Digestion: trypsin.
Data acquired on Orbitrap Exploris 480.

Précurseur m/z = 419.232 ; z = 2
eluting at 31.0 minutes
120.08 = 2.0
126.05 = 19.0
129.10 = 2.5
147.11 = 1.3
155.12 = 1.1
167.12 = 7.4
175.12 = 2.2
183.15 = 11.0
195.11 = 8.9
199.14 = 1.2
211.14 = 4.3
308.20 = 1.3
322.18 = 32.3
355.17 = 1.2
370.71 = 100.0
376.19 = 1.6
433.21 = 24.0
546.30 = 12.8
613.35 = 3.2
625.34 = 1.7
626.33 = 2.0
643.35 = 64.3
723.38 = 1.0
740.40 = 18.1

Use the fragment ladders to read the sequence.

At charge 2+, a precursor m/z of 419.232 gives a neutral mass of 836.449 Da.

y series, C-terminal end first, starting from the mass of water plus a proton (19.018):
y1 175.12: +156.10 = R
y ion 376.19: +201.07 = a gap that fits N + S (order open)
y ion 433.21: +57.02 = G
y ion 546.30: +113.09 = L/I
y ion 643.35: +97.05 = P
y ion 740.40: +97.05 = P
MH+ - last y ion: 97.06 = P

Sequence with mass gaps: PPPLG[201.07]R. Leu and Ile weigh the same, so both are written L.

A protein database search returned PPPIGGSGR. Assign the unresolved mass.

GSG accounts for the 201.07 gap (calc. 201.075).
Total: 836.450 Da calculated, 836.449 Da from the precursor.

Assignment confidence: 99%
Matched peaks:
167.12  a2
175.12  y1
183.15  int(PI-28)
195.11  b2
211.14  int(PI)
308.20  int(PPI)
322.18  y7(2+)
370.71  y8(2+)
376.19  y4
433.21  y5
546.30  y6
625.34  y7-18
643.35  y7
740.40  y8